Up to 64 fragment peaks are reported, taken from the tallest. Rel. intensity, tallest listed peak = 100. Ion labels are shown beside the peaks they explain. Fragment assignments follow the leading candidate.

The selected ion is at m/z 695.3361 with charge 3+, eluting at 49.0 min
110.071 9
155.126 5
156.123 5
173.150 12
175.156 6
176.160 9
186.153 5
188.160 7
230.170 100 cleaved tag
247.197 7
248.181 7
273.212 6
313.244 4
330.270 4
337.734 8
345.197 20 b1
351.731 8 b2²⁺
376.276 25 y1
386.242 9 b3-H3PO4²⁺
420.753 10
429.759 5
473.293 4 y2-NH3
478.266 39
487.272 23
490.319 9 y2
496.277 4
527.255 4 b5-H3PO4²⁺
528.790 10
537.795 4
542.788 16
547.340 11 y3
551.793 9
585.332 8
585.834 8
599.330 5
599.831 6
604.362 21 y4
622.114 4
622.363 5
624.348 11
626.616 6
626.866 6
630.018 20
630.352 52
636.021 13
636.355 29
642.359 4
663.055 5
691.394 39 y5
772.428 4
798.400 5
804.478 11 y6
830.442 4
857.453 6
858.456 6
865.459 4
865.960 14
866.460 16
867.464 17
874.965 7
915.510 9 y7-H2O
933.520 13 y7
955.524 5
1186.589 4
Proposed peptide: [+229.1629]-DK[+229.1629]S[+79.9663]S[+79.9663]DEISGGNK[+229.1629] 90%; alternatively [+229.1629]-DK[+229.1629]S[+79.9663]SDEIS[+79.9663]GGNK[+229.1629] 10%
Same sequence; the site is what is uncertain.
Mods: a TMT 6/10/11-plex tag on the N-terminus, a TMT 6/10/11-plex tag on K2, phosphorylation on S3, phosphorylation on S4 and a TMT 6/10/11-plex tag on K12
Theoretical neutral mass: 2082.9844 Da
Error: +1.0 ppm
Matched intensity: 37%
Taxon: Plasmodium falciparum
Residues the ladder does not order: S3-D5

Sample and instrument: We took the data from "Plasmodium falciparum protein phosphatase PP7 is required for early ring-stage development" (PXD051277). The sample was sourced from Plasmodium falciparum 3D7. Sample conditions: strain: 3D7 DiCre PP7-HA:loxP; material: schizonts (saponin-lysed parasite pellet); medium: RPMI 1640 with Albumax II in human erythrocytes; extract: SMOAC phosphopeptide enrichment, basic reversed-phase fractionation; tmt channels: vehicle (DMSO) vs rapamycin-induced PP7 disruption, 5 each; fraction: fraction 4. Proteins were cut into peptides with trypsin. Mass spectrometer Orbitrap Eclipse, fragmentation HCD.